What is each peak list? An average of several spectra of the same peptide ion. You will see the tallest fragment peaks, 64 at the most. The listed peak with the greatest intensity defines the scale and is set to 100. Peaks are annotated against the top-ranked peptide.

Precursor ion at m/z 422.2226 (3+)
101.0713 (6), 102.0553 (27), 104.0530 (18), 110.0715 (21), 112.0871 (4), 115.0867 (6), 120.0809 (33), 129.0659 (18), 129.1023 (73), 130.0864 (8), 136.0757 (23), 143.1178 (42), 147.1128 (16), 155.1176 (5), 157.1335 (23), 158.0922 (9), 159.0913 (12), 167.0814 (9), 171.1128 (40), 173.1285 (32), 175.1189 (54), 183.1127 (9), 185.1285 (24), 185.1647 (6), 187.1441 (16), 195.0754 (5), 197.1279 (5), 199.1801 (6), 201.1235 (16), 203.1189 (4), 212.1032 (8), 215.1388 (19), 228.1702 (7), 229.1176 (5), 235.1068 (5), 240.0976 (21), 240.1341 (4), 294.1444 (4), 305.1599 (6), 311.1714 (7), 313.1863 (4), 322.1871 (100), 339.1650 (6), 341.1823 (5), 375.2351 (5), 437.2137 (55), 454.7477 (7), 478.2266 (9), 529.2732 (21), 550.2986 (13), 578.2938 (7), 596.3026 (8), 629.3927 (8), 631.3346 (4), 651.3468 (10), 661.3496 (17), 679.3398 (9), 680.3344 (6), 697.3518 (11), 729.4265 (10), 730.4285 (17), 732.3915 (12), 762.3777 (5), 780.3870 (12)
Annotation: 101.0713 is immonium Q | 102.0553 is a1+ | 112.0871 is immonium R-NH3 | 120.0809 is immonium F | 158.0922 is y1-NH3+ | 175.1189 is y1+ | 240.0976 is b2-H2O+ | 305.1599 is y2-NH3+ | 322.1871 is y2+ | 339.1650 is b3-H2O+ | 437.2137 is y3+ | 454.7477 is y7++ | 550.2986 is y4+ | 596.3026 is b5-H2O+ | 651.3468 is y5+ | 697.3518 is b6-H2O+ | 762.3777 is y6-H2O+ | 780.3870 is y6+
Peptide: EQVKETLDFR
Assignment confidence: 99%
Mods: none | Chemical formula: C55H89N15O19 | Calculated monoisotopic mass: 1263.6459 Da | Cleavages seen: 7 of 9 | From protein: GTPase Der (der, P0A6P5) | Residues: 332-341 | Protein's organism: Escherichia coli | Residues whose order the peaks leave open: E1-V3

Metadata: Material from Escherichia coli was analysed. The experiment used HCD for fragmentation.